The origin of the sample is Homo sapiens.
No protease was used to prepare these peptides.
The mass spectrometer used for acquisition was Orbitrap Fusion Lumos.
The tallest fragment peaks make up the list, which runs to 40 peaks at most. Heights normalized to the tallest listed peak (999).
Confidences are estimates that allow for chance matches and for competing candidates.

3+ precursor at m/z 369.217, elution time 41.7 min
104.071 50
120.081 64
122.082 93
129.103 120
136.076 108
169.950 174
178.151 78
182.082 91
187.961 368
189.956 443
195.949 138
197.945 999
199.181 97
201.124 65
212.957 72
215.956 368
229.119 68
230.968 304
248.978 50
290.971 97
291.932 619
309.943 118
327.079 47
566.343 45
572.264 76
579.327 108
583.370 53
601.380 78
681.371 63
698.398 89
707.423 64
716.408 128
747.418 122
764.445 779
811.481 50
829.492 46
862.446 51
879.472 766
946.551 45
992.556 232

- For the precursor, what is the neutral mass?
  M = (m/z − 1.00728) × 3 = 1104.629 Da.

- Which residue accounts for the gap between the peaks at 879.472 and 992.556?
  A residue mass of 113.084, that of leucine or isoleucine (L/I), matches the observed gap of 113.084.

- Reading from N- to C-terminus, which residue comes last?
  Y, that is, tyrosine.

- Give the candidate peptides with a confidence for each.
  ILDGKRIQY (prob. 99%)

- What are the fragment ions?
  136.076 (immonium Y); 182.082 (y1); 199.181 (a2); 579.327 (y4); 707.423 (y5); 747.418 (y6-NH3); 764.445 (y6); 862.446 (y7-NH3); 879.472 (y7); 992.556 (y8)

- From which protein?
  SH3 domain-binding glutamic acid-rich-like protein 3 (SH3BGRL3, Q9H299), residues 27 to 35.

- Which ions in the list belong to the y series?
  y1, y4, y5, y6, y7 and y8.

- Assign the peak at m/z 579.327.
  The m/z 579.327 peak is y4, meaning the last 4 residues (RIQY), charge 1+.